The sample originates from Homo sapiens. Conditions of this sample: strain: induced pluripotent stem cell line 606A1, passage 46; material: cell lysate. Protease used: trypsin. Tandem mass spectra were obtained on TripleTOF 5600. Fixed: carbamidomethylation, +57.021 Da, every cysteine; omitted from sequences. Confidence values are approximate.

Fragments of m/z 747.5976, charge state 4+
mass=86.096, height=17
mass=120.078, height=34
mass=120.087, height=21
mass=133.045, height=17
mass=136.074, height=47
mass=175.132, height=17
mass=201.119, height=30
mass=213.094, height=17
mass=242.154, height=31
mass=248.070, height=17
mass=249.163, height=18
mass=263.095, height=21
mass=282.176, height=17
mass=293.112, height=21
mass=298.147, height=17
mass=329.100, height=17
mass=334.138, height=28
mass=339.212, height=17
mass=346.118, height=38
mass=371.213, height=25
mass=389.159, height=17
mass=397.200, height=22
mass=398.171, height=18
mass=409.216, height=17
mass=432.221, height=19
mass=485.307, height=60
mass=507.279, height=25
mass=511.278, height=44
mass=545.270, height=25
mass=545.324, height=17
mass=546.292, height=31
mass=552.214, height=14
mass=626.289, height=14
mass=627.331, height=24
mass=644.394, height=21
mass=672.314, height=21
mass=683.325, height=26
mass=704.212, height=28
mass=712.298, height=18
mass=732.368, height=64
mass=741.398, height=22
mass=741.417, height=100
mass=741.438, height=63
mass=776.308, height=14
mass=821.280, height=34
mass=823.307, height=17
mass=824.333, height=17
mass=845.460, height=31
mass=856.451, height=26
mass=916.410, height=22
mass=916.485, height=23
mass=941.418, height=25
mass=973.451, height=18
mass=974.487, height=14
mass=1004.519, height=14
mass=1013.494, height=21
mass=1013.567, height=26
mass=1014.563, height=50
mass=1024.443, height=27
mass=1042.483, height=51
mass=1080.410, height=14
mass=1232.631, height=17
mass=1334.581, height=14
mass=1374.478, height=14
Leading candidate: QCGCSEVYLDCLQTFLPALSCPLQK (prob. 90%)
Elemental formula: C128H203N33O41S4 | Backbone bonds with an ion: 7 of 24 | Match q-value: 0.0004 | From protein: Exportin-T (XPOT, O43592) | Protein positions: 673-697 | Species: Homo sapiens | Order taken from the database: Q1-G3, C4-V7, Y8-L16, S20-C21, P22-K25
Ions assigned:
immonium L/I: 86.096
immonium Y: 136.074
b3: 346.118
y4: 485.307
y9++: 507.279
internal YLDC: 552.214
b6-H2O: 704.212
y6: 732.368
b7: 821.280
y7: 845.460
y8: 916.485
b9-NH3: 1080.410
y21-H2O++: 1232.631